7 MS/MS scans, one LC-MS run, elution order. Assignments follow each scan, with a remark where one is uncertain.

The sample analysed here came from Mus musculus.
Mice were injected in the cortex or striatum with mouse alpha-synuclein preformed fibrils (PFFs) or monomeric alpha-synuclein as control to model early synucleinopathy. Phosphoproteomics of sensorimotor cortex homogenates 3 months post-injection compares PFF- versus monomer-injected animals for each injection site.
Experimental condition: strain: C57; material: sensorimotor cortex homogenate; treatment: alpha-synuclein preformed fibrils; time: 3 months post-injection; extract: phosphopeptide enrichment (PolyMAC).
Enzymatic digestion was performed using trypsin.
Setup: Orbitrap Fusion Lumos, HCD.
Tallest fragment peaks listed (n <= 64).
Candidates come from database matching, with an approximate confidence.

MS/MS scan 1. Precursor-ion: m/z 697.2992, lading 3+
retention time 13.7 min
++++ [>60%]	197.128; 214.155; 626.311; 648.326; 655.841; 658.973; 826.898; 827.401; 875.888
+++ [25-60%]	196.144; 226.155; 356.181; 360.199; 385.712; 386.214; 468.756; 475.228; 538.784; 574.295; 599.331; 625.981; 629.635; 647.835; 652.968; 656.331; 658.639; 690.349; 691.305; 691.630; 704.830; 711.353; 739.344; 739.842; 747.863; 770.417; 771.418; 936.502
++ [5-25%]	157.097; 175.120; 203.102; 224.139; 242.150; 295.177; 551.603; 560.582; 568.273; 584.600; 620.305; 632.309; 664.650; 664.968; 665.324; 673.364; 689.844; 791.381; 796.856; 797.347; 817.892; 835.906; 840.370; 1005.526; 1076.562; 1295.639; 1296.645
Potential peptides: {"QIASDS[+79.9663]PHAS[+79.9663]PKHVDANR": "high, 99%"}
Fragment annotation: [(175.120, "y1"), (360.199, "y3"), (475.228, "y4"), (574.295, "y5"), (711.353, "y6"), (356.181, "y6(2+)"), (936.502, "y8"), (468.756, "y8(2+)"), (704.830, "y12(2+)"), (242.150, "b2"), (1005.526, "y9-H3PO4"), (1076.562, "y10-H3PO4"), (538.784, "y10-H3PO4(2+)"), (655.841, "y12-H3PO4(2+)"), (739.344, "y13-H3PO4(2+)"), (796.856, "y14-H3PO4(2+)"), (840.370, "y15-H3PO4(2+)"), (875.888, "y16-H3PO4(2+)"), (224.139, "b2-H2O"), (295.177, "b3-H2O"), (214.155, "a2"), (691.630, "p-NH3(3+)"), (739.842, "y13-H3PO4(2+) isotope")]

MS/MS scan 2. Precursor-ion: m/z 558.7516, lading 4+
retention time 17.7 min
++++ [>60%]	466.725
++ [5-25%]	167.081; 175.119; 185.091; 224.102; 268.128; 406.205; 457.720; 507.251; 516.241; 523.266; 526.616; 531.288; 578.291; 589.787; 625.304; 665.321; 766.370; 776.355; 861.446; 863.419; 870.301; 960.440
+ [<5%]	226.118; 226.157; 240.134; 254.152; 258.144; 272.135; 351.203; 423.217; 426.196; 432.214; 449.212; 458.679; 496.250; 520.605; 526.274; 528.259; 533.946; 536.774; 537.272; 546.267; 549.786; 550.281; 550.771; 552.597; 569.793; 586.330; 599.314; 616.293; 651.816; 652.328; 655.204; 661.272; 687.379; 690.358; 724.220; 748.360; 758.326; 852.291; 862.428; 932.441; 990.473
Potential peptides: {"RDS[+79.9663]SESQLASTESDKPTTGR": "low, 55%", "RDSS[+79.9663]ESQLASTESDKPTTGR": "low, 40%"}
The fragments leave the site open.
Fragment annotation, taking the likeliest candidate: [(175.119, "y1"), (531.288, "y5"), (861.446, "y8"), (990.473, "y9"), (546.267, "y10(2+)"), (589.787, "y11(2+)"), (625.304, "y12(2+)"), (272.135, "b2"), (655.204, "b5"), (870.301, "b7"), (537.272, "y10-H2O(2+)"), (616.293, "y12-H2O(2+)"), (724.220, "b6-H2O"), (852.291, "b7-H2O")]

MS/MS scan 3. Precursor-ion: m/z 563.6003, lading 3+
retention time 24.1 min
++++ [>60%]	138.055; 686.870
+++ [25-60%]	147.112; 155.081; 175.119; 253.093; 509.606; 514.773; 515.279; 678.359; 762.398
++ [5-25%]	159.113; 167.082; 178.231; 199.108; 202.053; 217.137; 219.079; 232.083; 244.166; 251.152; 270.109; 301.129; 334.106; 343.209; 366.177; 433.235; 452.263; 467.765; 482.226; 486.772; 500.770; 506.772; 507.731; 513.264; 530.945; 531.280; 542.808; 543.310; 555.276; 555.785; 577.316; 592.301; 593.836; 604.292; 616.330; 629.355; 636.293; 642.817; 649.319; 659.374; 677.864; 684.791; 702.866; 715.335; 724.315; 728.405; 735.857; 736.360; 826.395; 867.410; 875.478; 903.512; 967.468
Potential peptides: {"AM[+15.9949]DATLS[+79.9663]PTKTETVK": "high, 99%"}
Fragment annotation: [(147.112, "y1"), (577.316, "y5"), (903.512, "y8"), (452.263, "y8(2+)"), (592.301, "y10(2+)"), (735.857, "y13(2+)"), (219.079, "b2"), (334.106, "b3"), (486.772, "y9-H3PO4(2+)"), (543.310, "y10-H3PO4(2+)"), (593.836, "y11-H3PO4(2+)"), (629.355, "y12-H3PO4(2+)"), (686.870, "y13-H3PO4(2+)"), (155.081, "b2-CH4SO"), (270.109, "b3-CH4SO"), (555.276, "b6-CH4SO"), (736.360, "y13(2+) isotope")]

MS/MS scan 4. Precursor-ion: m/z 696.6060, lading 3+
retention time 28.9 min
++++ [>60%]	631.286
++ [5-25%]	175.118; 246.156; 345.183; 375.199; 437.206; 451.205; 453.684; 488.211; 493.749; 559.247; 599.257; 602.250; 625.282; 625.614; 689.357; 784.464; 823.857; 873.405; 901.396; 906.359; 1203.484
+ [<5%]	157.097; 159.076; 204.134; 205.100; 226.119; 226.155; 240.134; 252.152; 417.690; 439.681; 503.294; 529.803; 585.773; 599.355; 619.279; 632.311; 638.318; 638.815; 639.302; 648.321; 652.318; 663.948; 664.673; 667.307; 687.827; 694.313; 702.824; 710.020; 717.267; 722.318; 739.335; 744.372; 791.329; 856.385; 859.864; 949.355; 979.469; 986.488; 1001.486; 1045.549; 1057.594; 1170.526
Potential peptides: {"RDTDAYS[+79.9663]DLS[+79.9663]DGEKEAR": "high, 99%"}
Fragment annotation: [(175.118, "y1"), (246.156, "y2"), (375.199, "y3"), (503.294, "y4"), (252.152, "y4(2+)"), (689.357, "y6"), (345.183, "y6(2+)"), (488.211, "b4"), (559.247, "b5"), (722.318, "b6"), (873.405, "y8-H3PO4"), (437.206, "y8-H3PO4(2+)"), (986.488, "y9-H3PO4"), (493.749, "y9-H3PO4(2+)"), (791.329, "b7-H3PO4"), (906.359, "b8-H3PO4"), (453.684, "b8-H3PO4(2+)"), (694.313, "a6"), (663.948, "p-H3PO4(3+)")]

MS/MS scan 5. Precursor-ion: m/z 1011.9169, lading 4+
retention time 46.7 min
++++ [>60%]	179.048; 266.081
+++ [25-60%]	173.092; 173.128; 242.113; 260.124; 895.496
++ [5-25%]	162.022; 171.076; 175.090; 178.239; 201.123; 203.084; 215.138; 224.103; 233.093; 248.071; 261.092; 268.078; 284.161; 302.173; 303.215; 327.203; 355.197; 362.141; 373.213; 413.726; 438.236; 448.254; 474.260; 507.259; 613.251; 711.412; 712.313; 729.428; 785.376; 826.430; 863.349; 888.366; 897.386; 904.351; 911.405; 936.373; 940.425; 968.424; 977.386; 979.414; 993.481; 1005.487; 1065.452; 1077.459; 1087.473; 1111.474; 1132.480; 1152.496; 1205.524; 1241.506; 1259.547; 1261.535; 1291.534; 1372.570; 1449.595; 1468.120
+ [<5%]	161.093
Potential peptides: {"TASLTSAS[+79.9663]SVDGSRPQPC[+57.0215]AHSDSSEGMGQVNHTMEVSC[+57.0215]": "very low, 25%", "TASLTSASS[+79.9663]VDGSRPQPC[+57.0215]AHSDSSEGMGQVNHTMEVSC[+57.0215]": "very low, 20%", "TASLTS[+79.9663]ASSVDGSRPQPC[+57.0215]AHSDSSEGMGQVNHTMEVSC[+57.0215]": "very low, 15%", "TASLTSASSVDGS[+79.9663]RPQPC[+57.0215]AHSDSSEGMGQVNHTMEVSC[+57.0215]": "very low, 10%", "something unlisted": "very low, 30%"}
The fragments leave the site open.
Fragment annotation, taking the likeliest candidate: [(179.048, "y1"), (266.081, "y2"), (863.349, "y7"), (977.386, "y8"), (1261.535, "y11"), (1449.595, "y13"), (1291.534, "y36(3+)"), (173.092, "b2"), (260.124, "b3"), (373.213, "b4"), (474.260, "b5"), (248.071, "y2-H2O"), (242.113, "b3-H2O"), (355.197, "b4-H2O"), (968.424, "b19-H2O(2+)"), (173.128, "internal-SL-CO"), (201.123, "internal-SL"), (215.138, "internal-LT"), (261.092, "internal-ME"), (284.161, "internal-SLT-H2O"), (302.173, "internal-SLT"), (362.141, "internal-TME")]

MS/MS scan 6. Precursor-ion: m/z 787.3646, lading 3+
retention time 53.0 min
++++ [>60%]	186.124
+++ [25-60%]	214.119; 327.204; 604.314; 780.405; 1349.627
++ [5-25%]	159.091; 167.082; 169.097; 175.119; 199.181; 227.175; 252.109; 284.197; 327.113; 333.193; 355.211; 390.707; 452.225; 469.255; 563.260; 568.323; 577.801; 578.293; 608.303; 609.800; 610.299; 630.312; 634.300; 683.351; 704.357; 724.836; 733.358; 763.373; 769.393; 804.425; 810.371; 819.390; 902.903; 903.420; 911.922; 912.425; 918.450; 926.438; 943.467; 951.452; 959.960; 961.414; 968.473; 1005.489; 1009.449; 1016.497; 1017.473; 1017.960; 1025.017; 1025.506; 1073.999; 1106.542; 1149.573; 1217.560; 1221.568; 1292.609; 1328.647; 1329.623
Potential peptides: {"NVIIWGNHS[+79.9663]STQYPDVNHAK": "low, 55%", "NVIIWGNHSS[+79.9663]TQYPDVNHAK": "very low, 30%", "NVIIWGNHSST[+79.9663]QYPDVNHAK": "very low, 10%"}
The fragments leave the site open.
Fragment annotation, taking the likeliest candidate: [(355.211, "y3"), (469.255, "y4"), (568.323, "y5"), (683.351, "y6"), (780.405, "y7"), (390.707, "y7(2+)"), (943.467, "y8"), (630.312, "y11(2+)"), (1073.999, "y18(2+)"), (214.119, "b2"), (327.204, "b3"), (452.225, "y4-NH3"), (763.373, "y7-NH3"), (926.438, "y8-NH3"), (1328.647, "y12-H3PO4"), (733.358, "y13-H3PO4(2+)"), (911.922, "y16-H3PO4(2+)"), (968.473, "y17-H3PO4(2+)"), (1025.017, "y18-H3PO4(2+)"), (186.124, "a2"), (199.181, "internal-II-CO"), (227.175, "internal-II"), (252.109, "internal-NH"), (563.260, "internal-PDVNH"), (634.300, "internal-PDVNHA"), (159.091, "immonium W"), (912.425, "y16-H3PO4(2+) isotope")]

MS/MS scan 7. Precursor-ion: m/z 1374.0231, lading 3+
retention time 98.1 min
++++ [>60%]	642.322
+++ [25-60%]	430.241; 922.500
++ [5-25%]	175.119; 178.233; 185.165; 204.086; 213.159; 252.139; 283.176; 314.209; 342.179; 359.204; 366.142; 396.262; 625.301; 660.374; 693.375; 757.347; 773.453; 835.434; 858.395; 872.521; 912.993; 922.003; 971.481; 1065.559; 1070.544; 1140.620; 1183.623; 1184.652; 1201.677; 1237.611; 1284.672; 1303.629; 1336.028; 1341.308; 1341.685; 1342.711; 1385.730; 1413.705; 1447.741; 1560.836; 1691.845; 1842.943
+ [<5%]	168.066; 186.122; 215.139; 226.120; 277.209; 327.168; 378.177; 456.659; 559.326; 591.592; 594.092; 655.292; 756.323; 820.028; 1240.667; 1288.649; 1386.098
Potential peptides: {"VLTPTQVMNRPSSIS[+79.9663]WDGLDPGKLYTLVLTDPDAPSR": "very low, 30%", "VLTPTQVMNRPSS[+79.9663]ISWDGLDPGKLYTLVLTDPDAPSR": "very low, 30%", "VLTPTQVMNRPS[+79.9663]SISWDGLDPGKLYTLVLTDPDAPSR": "very low, 30%", "something unlisted": "very low, 10%"}
The fragments leave the site open.
Fragment annotation, taking the likeliest candidate: [(175.119, "y1"), (359.204, "y3"), (430.241, "y4"), (642.322, "y6"), (757.347, "y7"), (858.395, "y8"), (971.481, "y9"), (1070.544, "y10"), (1183.623, "y11"), (1284.672, "y12"), (1447.741, "y13"), (1560.836, "y14"), (922.003, "y17(2+)"), (213.159, "b2"), (314.209, "b3"), (1140.620, "b10"), (342.179, "y3-NH3"), (625.301, "y6-NH3"), (912.993, "y17-H2O(2+)"), (185.165, "a2"), (186.122, "internal-GK"), (215.139, "internal-LT"), (283.176, "internal-PGK"), (327.168, "internal-PTQ"), (396.262, "internal-PGKL"), (559.326, "internal-PGKLY"), (660.374, "internal-PGKLYT"), (922.500, "y17(2+) isotope")]